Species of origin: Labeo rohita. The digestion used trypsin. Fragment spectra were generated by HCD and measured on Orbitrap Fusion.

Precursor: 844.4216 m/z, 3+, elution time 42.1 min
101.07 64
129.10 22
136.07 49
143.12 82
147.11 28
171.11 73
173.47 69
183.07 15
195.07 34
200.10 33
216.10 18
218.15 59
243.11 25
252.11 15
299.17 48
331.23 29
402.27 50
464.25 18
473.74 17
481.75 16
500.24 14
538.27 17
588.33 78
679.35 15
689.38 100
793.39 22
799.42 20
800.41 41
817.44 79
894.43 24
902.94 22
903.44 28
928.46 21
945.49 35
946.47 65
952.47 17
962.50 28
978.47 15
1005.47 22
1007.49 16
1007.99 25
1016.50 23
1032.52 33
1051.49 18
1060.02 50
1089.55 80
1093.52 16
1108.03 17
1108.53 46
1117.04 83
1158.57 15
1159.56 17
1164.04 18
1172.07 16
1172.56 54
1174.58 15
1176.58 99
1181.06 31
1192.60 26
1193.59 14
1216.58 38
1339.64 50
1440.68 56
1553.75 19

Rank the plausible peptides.
VAQNSQVNHLTYSGSQQTGEALAK, confident

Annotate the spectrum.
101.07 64 Imm-Q
129.10 22 y1-H2O
136.07 49 Imm-Y
143.12 82 a2
147.11 28 y1
171.11 73 b2
173.47 69 n/a
183.07 15 n/a
195.07 34 n/a
200.10 33 int. AQ
216.10 18 int. SQ
218.15 59 y2
243.11 25 int. QN
252.11 15 int. NH
299.17 48 b3
331.23 29 y3
402.27 50 y4
464.25 18 y9-H2O++
473.74 17 n/a
481.75 16 n/a
500.24 14 b5
538.27 17 n/a
588.33 78 y6
679.35 15 n/a
689.38 100 y7
793.39 22 n/a
799.42 20 n/a
800.41 41 y8-NH3
817.44 79 y8
894.43 24 n/a
902.94 22 y17++
903.44 28 y17++ iso1
928.46 21 y9-NH3
945.49 35 y9
946.47 65 n/a
952.47 17 y18++
962.50 28 n/a
978.47 15 b9
1005.47 22 n/a
1007.49 16 y19-H2O++
1007.99 25 y19-NH3++
1016.50 23 y19++
1032.52 33 y10
1051.49 18 y20-NH3++
1060.02 50 y20++
1089.55 80 y11
1093.52 16 n/a
1108.03 17 y21-H2O++
1108.53 46 y21-NH3++
1117.04 83 y21++
1158.57 15 y12-H2O
1159.56 17 y12-H2O iso1
1164.04 18 n/a
1172.07 16 y22-H2O++
1172.56 54 y22-NH3++
1174.58 15 b11-H2O
1176.58 99 y12
1181.06 31 y22++
1192.60 26 b11
1193.59 14 n/a
1216.58 38 y23++
1339.64 50 y13
1440.68 56 y14
1553.75 19 n/a

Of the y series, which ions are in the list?
y1, y2, y3, y4, y6, y7, y8, y9, y10, y11, y12, y13, y14, y17, y18, y19, y20, y21, y22 and y23.

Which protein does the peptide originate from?
ferroxidase (ROHU_016660, A0A498NJB5), residues 215 to 238 (other genes whose proteins hold it: 2).

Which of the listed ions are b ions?
b2, b3, b5, b9 and b11.

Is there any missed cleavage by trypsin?
No.